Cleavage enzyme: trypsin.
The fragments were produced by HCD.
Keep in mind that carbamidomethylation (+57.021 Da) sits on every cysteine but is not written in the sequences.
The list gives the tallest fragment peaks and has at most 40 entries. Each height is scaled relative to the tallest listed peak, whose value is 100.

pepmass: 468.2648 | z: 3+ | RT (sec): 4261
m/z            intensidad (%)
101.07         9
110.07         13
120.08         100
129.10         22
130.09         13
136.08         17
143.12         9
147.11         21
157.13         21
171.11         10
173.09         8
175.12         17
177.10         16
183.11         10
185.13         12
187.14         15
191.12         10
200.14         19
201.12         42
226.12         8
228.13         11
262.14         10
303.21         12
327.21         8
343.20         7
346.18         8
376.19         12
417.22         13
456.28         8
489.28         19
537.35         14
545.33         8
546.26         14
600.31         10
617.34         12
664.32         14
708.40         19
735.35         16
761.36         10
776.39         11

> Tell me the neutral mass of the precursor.
Neutral mass: 1401.773 Da; formula: (m/z − 1.00728) × 3.

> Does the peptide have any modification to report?
No modifications to list.

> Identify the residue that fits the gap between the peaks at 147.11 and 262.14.
A difference of 115.03 is observed; it matches aspartate (D), residue mass 115.03.

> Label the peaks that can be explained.
| m/z | ion |
|---|---|
| 147.11 | y(1) |
| 262.14 | y(2) |
| 664.32 | y(6) |
| 735.35 | y(7) |
| 173.09 | b(2) |
| 343.20 | b(4) |
| 456.28 | b(5) |
| 129.10 | y(1)-H2O |
| 130.09 | y(1)-NH3 |
| 226.12 | b(3)-H2O |

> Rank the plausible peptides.
ATAVLVIASTDVDK
P(correct): 99%
Probable co-eluting peptide: NLVAFVSQEAGNR, charge 3, m/z 468.91; its peaks: y(1) 175.12, b(2) 228.13, y(3) 346.18, y(4) 417.22, y(5) 546.26, y(7) 761.36